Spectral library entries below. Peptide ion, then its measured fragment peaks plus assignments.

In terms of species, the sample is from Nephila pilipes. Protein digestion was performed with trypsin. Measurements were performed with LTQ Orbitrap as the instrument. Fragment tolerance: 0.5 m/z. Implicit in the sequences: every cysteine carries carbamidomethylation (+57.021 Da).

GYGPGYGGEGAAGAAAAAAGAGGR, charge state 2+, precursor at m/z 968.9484
(289.2 3) = y3, (360.3 3) = y4, (417.4 11) = y5, (488.4 18) = y6,
(559.4 20) = y7, (577.1 14) = b6-H2O, (595.2 7) = b6, (630.3 19) = y8,
(634.3 9) = b7-H2O, (688.5 3), (701.4 24) = y9, (744.3 5),
(746.5 4), (759.4 4), (772.5 29) = y10, (773.5 4) = y10 iso1,
(802.4 3), (817.4 3), (820.4 21) = b9-H2O, (830.4 72) = y21(2+),
(831.4 4), (838.3 6) = b9, (843.5 7) = y11, (849.9 8),
(854.4 3), (859.0 100) = y22(2+), (860.4 4), (877.4 4) = b10-H2O,
(882.9 7), (900.5 29) = y12, (930.3 7), (940.3 7),
(948.5 20) = b11-H2O, (949.8 20), (951.5 5), (960.0 4) = precursor-H2O(2+),
(1019.4 17) = b12-H2O, (1037.3 10) = b12, (1042.5 7) = y14, (1076.4 4) = b13-H2O,
(1099.6 32) = y15, (1147.4 13) = b14-H2O, (1165.3 7), (1187.6 4),
(1218.0 4), (1218.7 7) = b15-H2O, (1228.7 6) = y16, (1236.3 9),
(1285.6 12) = y17, (1289.4 5) = b16-H2O, (1307.4 10) = b16, (1324.5 3) = y18-H2O,
(1342.0 4), (1342.6 42) = y18, (1360.6 13) = b17-H2O, (1378.4 12) = b17,
(1431.6 6) = b18-H2O, (1449.5 14) = b18, (1502.3 5), (1505.5 7) = y19,
(1520.6 9) = b19, (1576.5 5), (1629.6 5), (1648.5 8) = b21
Estimated probability: 99%